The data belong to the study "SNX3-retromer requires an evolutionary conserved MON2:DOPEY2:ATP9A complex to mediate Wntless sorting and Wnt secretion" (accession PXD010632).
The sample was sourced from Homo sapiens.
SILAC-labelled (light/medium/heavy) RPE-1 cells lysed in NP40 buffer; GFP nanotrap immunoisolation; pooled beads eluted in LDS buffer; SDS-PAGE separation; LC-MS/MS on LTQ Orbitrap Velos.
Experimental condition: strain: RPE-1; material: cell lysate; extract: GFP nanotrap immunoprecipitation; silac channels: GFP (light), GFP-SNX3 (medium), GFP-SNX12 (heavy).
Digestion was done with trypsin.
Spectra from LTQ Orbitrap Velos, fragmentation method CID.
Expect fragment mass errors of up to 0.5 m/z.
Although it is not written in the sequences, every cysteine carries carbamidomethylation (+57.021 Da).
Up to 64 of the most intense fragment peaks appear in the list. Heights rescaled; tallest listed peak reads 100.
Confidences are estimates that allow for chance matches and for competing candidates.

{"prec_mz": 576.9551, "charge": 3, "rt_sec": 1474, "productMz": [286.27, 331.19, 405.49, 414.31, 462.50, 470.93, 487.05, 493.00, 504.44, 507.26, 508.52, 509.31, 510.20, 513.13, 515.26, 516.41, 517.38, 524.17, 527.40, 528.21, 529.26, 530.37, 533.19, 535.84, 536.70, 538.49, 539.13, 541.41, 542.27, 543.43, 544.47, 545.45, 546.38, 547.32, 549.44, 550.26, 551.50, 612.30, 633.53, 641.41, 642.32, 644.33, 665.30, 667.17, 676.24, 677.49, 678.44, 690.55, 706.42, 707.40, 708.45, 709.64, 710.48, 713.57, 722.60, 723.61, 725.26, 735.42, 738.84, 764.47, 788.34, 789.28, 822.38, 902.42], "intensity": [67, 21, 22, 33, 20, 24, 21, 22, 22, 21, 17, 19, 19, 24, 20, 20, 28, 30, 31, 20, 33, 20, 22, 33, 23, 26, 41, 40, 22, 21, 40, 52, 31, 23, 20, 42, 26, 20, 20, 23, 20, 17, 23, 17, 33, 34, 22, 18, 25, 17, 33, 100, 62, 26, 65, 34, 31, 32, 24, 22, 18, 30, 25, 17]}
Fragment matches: y(2) 286.27, b(8)^2 414.31, b(9)^2 470.93, b(10)^2 527.40, y(4) 529.26, y(14)^3 539.13, y(11)^2 641.41, y(5) 676.24, y(12)^2 709.64, b(13)^2 722.60, y(6) 789.28, y(7) 902.42
Sequences that fit: {"NPVHNGHALLM(+15.99)QDTR(+10.01)": 0.99}
Molecular formula: C65[13C]6H115N21[15N]4O23S
Intensity explained: 27%
Cleavages seen: 8 of 14
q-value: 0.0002
Protein: Bifunctional 3'-phosphoadenosine 5'-phosphosulfate synthase 2 (PAPSS2, O95340)
Neutral mass: 1727.843 Da
Order not shown by the fragments: P2-V3, N5-A8, Q12-D13, T14-R15